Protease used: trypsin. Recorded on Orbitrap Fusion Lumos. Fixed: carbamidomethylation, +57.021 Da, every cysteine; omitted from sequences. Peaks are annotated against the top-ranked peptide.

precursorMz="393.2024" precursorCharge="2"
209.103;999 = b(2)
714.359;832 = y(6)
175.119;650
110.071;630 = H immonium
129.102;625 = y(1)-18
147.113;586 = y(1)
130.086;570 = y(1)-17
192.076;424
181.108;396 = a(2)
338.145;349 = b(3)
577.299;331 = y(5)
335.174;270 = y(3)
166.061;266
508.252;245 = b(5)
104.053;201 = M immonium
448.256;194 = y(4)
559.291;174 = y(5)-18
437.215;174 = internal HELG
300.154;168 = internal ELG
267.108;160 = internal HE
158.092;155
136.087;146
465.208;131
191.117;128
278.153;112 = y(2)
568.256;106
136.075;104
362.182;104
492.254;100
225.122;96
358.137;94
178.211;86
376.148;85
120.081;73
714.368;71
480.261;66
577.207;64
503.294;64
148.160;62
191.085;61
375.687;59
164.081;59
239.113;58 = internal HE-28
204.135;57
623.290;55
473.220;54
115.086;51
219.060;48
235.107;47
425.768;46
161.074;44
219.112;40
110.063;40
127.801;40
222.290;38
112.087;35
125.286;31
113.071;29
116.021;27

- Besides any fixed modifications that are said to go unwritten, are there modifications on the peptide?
  Nope.

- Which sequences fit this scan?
  AHELGMK, high

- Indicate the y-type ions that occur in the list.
  y1, y2, y3, y4, y5 and y6.